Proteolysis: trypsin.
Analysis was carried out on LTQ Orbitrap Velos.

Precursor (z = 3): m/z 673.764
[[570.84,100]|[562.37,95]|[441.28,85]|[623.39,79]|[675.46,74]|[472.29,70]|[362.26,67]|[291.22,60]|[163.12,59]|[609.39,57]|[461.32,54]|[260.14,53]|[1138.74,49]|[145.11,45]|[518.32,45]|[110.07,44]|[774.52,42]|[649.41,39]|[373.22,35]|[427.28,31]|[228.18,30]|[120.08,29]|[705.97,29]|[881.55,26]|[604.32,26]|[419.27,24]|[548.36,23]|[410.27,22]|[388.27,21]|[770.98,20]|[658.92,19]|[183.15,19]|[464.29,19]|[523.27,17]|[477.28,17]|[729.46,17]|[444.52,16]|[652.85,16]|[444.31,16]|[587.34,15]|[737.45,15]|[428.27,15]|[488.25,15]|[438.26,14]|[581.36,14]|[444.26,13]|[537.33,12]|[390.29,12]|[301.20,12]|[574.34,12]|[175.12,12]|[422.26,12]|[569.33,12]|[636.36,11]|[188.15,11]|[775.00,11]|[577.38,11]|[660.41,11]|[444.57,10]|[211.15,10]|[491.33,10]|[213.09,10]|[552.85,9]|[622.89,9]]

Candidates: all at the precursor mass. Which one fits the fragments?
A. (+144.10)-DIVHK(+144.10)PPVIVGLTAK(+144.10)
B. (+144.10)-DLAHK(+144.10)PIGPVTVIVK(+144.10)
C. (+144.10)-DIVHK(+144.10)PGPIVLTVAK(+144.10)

(+144.10)-DIVHK(+144.10)PGPIVLTVAK(+144.10), candidate C. The matched b and y ions number 9 for A, 5 for B and 17 for C.

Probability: 99%
Fragment annotation: 562.37 = y(4), 441.28 = b(5)++, 623.39 = b(9)++, 675.46 = y(5), 472.29 = b(3), 362.26 = y(2), 291.22 = y(1), 461.32 = y(3), 260.14 = b(1), 1138.74 = y(10), 518.32 = b(7)++, 110.07 = immonium H, 774.52 = y(6), 373.22 = b(2), 427.28 = int(K(+144.10)PG), 705.97 = y(11)++, 881.55 = b(5), 410.27 = int(HK(+144.10)), 770.98 = b(12)-H2O++, 183.15 = int(PI-CO), 464.29 = int(PGPIV), 729.46 = b(11)++, 444.31 = y(7)++, 577.38 = int(PGPIVL), 211.15 = int(PI)